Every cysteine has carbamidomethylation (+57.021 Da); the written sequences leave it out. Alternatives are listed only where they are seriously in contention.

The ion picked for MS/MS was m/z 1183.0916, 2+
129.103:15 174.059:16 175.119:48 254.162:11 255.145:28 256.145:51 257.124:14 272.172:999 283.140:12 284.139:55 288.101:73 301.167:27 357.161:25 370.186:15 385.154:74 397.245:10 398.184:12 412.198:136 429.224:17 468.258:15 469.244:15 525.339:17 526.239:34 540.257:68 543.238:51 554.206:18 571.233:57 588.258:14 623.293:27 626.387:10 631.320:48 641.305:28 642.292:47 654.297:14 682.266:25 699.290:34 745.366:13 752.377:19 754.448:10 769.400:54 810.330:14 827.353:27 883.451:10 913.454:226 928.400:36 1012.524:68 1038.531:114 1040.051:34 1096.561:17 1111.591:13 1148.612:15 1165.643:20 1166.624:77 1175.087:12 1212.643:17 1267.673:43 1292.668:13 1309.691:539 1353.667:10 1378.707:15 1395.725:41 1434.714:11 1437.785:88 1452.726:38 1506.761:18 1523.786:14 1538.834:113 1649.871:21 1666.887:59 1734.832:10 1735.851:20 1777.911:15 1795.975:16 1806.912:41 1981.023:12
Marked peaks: 175.119 (y1 +R), 272.172 (y2 +P), 631.320 (y5 +PFD), 745.366 (y6 +N), 913.454 (y8 +PA), 1012.524 (y9 +V), 1111.591 (y10 +V), 1212.643 (y11 +T), 1309.691 (y12 +P), 1437.785 (y13 +K), 1538.834 (y14 +T), 1666.887 (y15 +Q), 1981.023 (y17 +WQ), 1096.561 (y19++ +NP), 174.059 (b1 +[+42.0106]-M), 288.101 (b2 +N), 385.154 (b3 +P), 571.233 (b4 +W), 699.290 (b5 +Q), 827.353 (b6 +Q), 928.400 (b7 +T), 1353.667 (b11), 1452.726 (b12 +V), 254.162 (y2-H2O), 255.145 (y2-NH3), 1292.668 (y12-NH3), 1649.871 (y15-NH3), 1777.911 (y16-NH3), 554.206 (b4-NH3), 682.266 (b5-NH3), 810.330 (b6-NH3), 1434.714 (b12-H2O), 357.161 (a3), 543.238 (a4), 256.145 (int(PW-CO)), 257.124 (int(QQ)), 283.140 (int(PAN)), 284.139 (int(PW)), 397.245 (int(PTVV)), 398.184 (int(NPW)), 412.198 (int(PWQ)), 526.239 (int(NPWQ)), 540.257 (int(PWQQ)), 641.305 (int(PWQQT)), 642.292 (int(PANPFD)), 769.400 (int(PWQQTK))
Rank 1: [+42.0106]-MNPWQQTKPTVVPANPFDPR
Certainty: confident
Elemental formula: C107H161N29O30S | Calculated monoisotopic mass: 2364.1685 Da | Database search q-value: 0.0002

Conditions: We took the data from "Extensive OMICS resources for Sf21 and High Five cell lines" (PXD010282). Species listed for the study: Spodoptera frugiperda and Trichoplusia ni. Experimental condition: strain: High Five; material: cells; extract: tryptic peptides, high pH reversed-phase prefractionated; method: MaxQuant Andromeda peak list, HCD FTMS. Protease used: trypsin. Multiply charged fragments may be listed at their singly charged m/z, since the data were charge-deconvoluted.